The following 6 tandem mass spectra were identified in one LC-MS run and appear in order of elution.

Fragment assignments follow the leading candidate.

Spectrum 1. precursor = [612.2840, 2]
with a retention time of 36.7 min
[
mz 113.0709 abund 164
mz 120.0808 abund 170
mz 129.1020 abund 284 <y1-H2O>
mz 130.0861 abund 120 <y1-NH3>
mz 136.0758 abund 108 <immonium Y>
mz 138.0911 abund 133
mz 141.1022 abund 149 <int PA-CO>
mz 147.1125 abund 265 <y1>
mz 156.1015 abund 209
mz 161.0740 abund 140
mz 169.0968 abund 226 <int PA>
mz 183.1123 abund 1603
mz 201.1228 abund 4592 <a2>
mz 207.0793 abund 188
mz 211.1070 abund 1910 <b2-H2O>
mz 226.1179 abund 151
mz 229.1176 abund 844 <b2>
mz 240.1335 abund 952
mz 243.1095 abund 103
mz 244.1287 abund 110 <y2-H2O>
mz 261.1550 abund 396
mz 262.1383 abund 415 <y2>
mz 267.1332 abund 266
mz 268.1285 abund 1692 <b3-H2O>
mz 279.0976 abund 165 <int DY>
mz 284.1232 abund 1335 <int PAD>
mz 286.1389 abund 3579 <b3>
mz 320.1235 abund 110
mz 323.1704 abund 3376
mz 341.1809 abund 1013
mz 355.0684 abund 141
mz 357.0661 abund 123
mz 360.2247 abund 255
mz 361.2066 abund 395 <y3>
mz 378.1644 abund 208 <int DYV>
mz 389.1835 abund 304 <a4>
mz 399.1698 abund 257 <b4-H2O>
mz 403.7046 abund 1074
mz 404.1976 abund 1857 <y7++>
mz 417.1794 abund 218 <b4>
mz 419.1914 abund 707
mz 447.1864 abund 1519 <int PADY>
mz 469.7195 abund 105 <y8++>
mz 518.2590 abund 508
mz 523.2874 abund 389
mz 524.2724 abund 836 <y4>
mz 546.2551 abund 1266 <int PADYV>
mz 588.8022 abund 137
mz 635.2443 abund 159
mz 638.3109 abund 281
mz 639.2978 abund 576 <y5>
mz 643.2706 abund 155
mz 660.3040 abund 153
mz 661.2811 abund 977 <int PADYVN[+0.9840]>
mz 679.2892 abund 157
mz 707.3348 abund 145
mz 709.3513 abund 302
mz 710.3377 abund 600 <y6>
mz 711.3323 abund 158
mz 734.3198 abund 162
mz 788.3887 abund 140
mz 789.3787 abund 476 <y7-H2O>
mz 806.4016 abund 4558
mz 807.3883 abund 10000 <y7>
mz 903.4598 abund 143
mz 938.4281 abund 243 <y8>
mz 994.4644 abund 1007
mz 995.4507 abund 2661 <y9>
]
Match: EVGMPADYVN[+0.9840]K
Assignment confidence: 99%
Molecular formula: C53H82N12O19S; Share of listed intensity explained: 66%

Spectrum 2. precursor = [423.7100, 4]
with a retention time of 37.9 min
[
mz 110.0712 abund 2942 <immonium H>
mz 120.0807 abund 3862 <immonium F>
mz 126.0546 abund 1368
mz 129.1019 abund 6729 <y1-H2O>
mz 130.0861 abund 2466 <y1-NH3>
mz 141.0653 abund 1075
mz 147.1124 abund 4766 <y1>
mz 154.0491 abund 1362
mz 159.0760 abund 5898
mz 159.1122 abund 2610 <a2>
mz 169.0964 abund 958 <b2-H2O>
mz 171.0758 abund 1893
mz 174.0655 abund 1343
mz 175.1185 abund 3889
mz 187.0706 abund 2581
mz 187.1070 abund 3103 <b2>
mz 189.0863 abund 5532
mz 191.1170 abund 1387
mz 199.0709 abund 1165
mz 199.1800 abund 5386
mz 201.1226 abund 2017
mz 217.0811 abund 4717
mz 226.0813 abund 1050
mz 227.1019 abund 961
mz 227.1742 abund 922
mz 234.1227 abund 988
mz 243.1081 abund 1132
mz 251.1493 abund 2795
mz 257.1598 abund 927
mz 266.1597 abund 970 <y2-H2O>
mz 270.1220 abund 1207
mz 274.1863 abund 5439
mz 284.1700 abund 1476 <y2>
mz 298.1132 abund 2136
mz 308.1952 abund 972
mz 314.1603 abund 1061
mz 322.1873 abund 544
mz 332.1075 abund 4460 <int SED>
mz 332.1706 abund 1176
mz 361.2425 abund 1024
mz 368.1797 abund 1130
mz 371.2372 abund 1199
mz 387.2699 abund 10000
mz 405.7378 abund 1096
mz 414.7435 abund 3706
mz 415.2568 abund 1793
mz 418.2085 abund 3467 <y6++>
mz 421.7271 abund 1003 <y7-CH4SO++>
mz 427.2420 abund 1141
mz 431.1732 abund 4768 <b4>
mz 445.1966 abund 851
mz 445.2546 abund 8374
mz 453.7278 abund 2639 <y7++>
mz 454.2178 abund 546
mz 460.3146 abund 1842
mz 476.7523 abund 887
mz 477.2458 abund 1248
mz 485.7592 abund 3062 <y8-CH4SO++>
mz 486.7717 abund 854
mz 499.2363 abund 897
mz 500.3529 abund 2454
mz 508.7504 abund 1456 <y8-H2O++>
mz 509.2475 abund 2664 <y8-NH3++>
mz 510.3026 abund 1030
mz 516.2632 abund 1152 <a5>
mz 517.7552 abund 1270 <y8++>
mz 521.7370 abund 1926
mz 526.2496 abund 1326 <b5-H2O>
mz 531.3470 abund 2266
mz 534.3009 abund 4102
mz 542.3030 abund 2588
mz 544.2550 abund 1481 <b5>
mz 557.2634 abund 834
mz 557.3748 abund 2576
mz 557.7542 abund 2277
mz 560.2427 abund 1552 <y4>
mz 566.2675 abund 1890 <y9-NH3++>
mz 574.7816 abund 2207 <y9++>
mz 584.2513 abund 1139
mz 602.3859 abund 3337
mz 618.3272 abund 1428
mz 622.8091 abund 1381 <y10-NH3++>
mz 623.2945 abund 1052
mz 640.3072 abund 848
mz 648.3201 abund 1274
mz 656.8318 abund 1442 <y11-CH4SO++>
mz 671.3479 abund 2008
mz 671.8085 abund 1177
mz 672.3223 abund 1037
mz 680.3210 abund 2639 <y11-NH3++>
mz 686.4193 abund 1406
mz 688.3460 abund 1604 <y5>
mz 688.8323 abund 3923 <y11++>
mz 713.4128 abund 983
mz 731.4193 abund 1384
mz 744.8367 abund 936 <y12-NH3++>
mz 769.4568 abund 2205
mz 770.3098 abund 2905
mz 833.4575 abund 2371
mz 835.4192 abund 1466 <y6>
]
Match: VSEDLNQAFKEM[+15.9949]HK
Assignment confidence: 90%
Molecular formula: C72H114N20O25S; Share of listed intensity explained: 35%
Probably mixed in: DALHM[+15.9949]EGLIVR, charge 3, m/z 423.89; its peaks: y1 175.12, b2 187.07, y2 274.19, y3 387.27, y4 500.35, y5 557.37, b5 584.25, y6 686.42, b7 770.31, y7 833.46

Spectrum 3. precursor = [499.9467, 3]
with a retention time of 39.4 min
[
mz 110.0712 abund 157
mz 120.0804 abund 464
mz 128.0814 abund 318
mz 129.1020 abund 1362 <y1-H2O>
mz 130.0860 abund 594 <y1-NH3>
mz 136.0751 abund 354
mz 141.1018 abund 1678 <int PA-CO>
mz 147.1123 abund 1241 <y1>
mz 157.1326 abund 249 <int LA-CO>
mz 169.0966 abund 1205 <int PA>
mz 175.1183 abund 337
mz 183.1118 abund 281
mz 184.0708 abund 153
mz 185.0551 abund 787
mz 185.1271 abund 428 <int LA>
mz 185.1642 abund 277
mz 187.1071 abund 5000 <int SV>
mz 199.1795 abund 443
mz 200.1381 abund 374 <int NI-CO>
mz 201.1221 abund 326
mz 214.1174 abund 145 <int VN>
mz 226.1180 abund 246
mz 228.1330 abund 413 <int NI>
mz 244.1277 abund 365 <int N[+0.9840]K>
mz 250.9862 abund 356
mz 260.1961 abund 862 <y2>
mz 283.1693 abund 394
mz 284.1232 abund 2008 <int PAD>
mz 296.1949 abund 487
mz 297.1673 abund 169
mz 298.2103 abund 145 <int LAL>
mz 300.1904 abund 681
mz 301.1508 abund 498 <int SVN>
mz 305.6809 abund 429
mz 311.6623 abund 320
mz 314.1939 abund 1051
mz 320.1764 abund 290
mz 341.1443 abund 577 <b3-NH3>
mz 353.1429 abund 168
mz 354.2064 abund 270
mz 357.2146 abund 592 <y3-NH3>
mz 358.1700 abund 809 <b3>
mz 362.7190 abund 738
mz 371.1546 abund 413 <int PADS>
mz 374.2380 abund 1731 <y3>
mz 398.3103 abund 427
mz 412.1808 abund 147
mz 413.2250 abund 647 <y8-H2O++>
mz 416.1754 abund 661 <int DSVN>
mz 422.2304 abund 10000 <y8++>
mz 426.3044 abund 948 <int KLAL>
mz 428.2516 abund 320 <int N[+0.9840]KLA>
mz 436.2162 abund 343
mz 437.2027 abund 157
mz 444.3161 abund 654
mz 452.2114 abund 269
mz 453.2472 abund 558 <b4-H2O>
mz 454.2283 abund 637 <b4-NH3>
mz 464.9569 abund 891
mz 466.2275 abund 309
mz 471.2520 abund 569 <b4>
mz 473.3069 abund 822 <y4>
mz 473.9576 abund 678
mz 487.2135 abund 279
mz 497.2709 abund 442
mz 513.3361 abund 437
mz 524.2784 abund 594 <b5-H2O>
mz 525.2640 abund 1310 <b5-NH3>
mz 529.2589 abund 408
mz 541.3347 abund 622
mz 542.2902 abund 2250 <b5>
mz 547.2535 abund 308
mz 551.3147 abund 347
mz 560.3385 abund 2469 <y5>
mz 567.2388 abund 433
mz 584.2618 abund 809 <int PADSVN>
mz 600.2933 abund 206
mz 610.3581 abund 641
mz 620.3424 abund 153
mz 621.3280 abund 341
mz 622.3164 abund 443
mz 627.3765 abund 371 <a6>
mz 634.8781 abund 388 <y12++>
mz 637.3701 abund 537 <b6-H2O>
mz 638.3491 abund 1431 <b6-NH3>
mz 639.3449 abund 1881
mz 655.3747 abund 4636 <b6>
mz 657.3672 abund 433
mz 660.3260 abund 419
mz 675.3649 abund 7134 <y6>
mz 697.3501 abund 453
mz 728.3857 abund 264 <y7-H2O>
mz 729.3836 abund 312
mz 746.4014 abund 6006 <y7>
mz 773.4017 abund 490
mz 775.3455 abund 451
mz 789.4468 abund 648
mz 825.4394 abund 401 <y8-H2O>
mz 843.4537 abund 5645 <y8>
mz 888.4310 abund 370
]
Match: NN[+0.9840]KLALPADSVNIK
Assignment confidence: 90%
Lower-ranked matches: N[+0.9840]NKLALPADSVNIK [10%]
The doubt is over which residue is modified.
Molecular formula: C65H112N18O22; Share of listed intensity explained: 75%

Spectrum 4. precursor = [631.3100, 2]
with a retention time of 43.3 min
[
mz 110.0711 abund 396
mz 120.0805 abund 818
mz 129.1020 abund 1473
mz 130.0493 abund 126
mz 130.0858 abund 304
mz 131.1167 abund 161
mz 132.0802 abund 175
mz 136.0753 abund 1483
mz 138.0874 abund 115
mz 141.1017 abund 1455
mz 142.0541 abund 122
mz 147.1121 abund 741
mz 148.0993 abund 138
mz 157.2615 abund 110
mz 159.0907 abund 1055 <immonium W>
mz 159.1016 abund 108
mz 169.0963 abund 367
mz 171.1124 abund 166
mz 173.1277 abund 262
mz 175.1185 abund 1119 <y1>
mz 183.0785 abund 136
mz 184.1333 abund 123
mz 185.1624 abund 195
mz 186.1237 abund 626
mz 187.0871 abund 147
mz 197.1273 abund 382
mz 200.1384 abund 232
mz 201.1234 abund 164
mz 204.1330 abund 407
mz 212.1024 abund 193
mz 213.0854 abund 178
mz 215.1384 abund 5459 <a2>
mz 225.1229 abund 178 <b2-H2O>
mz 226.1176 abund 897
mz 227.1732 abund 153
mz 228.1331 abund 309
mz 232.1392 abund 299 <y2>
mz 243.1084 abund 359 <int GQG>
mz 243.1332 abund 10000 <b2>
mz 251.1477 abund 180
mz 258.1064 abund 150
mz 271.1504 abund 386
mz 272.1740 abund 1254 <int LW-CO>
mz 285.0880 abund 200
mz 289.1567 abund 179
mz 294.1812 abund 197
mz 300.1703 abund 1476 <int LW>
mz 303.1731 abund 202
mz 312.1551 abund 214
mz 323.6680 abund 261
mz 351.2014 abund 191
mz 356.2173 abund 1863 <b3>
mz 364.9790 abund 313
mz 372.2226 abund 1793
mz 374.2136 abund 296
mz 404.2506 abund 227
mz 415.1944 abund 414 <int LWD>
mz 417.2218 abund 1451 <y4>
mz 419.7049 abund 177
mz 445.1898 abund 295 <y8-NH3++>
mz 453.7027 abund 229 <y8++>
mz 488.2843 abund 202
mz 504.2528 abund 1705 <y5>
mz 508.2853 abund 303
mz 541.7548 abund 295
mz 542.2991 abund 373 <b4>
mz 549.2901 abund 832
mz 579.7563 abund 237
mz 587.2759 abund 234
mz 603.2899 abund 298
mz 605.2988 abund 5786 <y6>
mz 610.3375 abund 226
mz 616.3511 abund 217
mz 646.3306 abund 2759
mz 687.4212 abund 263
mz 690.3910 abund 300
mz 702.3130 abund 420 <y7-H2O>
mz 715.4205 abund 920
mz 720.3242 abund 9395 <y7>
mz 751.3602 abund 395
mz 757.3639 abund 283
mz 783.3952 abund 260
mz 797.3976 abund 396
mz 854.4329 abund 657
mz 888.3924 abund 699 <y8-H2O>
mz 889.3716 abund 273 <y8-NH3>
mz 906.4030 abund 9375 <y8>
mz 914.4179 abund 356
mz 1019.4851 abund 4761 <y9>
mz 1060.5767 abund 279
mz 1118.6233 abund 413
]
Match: LELWDTSGQGR
Assignment confidence: 99%
Molecular formula: C54H84N16O19; Share of listed intensity explained: 68%

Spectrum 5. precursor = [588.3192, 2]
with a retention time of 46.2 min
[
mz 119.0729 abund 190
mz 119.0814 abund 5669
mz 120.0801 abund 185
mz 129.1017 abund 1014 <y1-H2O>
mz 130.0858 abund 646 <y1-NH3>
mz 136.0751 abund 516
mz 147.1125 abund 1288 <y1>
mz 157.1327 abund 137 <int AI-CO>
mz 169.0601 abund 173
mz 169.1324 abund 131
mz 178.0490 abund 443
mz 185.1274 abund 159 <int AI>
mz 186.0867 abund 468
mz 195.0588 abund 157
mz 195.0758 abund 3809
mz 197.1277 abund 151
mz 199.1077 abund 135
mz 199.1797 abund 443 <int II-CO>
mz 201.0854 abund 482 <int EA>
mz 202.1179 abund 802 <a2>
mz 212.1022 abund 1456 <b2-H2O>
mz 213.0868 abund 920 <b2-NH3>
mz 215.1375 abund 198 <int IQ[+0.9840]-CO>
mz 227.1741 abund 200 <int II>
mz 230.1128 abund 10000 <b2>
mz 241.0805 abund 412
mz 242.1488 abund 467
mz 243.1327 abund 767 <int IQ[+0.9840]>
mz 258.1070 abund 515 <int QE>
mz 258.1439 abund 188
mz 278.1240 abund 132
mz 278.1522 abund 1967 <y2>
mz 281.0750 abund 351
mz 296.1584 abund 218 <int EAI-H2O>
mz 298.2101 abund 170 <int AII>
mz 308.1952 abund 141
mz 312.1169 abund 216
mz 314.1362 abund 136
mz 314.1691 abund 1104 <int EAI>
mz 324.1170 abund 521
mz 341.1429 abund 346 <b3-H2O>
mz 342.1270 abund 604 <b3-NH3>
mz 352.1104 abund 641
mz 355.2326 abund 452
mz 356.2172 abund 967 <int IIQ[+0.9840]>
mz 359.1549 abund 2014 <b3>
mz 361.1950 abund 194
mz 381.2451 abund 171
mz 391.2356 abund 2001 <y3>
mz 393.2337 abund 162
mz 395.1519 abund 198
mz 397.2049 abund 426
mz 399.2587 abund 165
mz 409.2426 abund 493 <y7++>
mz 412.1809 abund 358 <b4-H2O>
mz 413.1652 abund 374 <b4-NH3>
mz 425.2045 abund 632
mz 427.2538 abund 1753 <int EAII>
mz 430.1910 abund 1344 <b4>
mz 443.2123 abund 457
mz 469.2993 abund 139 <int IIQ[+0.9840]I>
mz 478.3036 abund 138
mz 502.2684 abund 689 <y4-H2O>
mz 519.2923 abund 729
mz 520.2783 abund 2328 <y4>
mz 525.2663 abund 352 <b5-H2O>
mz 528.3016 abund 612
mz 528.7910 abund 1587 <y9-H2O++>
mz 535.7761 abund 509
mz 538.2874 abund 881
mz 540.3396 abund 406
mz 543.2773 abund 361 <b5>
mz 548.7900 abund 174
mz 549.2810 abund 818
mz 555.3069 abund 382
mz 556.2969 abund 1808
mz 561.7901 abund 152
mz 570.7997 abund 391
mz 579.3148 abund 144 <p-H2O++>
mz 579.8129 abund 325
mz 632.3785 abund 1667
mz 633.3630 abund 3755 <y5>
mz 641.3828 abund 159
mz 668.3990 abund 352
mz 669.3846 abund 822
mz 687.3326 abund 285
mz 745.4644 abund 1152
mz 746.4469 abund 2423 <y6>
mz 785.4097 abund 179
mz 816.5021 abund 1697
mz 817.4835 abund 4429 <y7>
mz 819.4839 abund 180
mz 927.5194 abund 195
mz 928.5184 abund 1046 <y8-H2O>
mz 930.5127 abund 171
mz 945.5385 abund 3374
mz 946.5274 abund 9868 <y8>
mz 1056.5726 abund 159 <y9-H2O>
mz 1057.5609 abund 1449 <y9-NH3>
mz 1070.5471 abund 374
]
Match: TQEAIIQ[+0.9840]IMK
Assignment confidence: 99%
Molecular formula: C51H90N12O17S; Share of listed intensity explained: 63%

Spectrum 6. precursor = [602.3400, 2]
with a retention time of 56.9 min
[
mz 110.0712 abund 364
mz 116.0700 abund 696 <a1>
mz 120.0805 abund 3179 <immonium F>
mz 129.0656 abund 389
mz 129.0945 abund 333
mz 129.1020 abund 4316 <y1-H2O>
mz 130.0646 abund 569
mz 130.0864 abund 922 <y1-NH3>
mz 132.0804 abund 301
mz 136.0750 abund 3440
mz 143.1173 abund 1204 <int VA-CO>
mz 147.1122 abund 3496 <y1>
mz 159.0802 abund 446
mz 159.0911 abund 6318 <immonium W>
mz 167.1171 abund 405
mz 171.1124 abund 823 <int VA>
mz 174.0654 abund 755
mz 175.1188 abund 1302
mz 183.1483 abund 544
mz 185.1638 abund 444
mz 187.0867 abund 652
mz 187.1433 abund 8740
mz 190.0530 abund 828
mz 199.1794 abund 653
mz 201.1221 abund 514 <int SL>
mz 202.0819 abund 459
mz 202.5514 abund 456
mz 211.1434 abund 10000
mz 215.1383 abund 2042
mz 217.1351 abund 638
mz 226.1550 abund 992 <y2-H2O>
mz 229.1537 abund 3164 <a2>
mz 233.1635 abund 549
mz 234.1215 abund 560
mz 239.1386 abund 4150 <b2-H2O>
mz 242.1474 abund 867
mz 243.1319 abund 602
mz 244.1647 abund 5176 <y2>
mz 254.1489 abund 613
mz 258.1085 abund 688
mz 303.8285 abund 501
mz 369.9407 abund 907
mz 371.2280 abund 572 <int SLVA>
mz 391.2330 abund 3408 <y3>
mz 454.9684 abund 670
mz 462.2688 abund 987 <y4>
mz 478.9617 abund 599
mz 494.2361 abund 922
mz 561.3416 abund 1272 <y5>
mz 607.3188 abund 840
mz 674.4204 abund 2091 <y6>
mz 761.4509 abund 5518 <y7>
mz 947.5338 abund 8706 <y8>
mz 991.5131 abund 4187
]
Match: [+42.0106]-TLWSLVAFPK
Assignment confidence: 99%
Molecular formula: C60H90N12O14; Share of listed intensity explained: 55%

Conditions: organism=Homo sapiens. The protease here was trypsin. The method of fragmentation was HCD.